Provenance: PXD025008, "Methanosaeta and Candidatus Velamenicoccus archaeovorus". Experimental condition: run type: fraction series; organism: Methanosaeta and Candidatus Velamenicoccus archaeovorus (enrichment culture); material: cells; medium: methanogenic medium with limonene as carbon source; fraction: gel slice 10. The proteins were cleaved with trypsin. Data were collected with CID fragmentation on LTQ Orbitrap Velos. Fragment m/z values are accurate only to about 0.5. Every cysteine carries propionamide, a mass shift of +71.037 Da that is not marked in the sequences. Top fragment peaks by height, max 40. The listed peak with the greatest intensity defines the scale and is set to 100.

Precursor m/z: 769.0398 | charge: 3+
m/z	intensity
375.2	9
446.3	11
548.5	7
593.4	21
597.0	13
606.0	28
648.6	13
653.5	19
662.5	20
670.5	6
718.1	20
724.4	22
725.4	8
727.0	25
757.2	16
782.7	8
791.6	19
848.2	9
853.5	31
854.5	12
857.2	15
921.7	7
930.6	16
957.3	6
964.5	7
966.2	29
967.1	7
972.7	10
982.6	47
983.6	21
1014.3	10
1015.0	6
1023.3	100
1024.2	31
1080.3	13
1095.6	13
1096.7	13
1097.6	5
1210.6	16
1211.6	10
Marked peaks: 375.2 (y3), 446.3 (y4), 593.4 (y5), 724.4 (y6), 853.5 (y7), 982.6 (y8), 972.7 (y16^2), 1096.7 (y18^2), 662.5 (b11^2), 727.0 (b12^2), 791.6 (b13^2), 857.2 (b14^2), 930.6 (b15^2), 966.2 (b16^2), 1080.3 (b18^2), 964.5 (y8-18), 653.5 (b11-18^2), 718.1 (b12-18^2), 848.2 (b14-18^2), 921.7 (b15-18^2), 597.0 (b10-18^2 or y10-18^2), 606.0 (y10^2 or b10^2), 1023.3 (y17^2 or b17^2), 1095.6 (y9 or b9), 1210.6 (y10 or b10), 725.4 (y6 M+1), 854.5 (y7 M+1), 983.6 (y8 M+1)
Best match: LFTDDRLYADIEEMFADLK
ID confidence: 99%
Competing matches: nothing close
Molecular formula: C104H157N23O34S | Precursor error: -0.4 ppm | Cleavages seen: 9 of 18 | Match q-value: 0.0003 | Observed mass: 2304.098 Da | Order taken from the database: F2-T3, D4-I11, D17-L18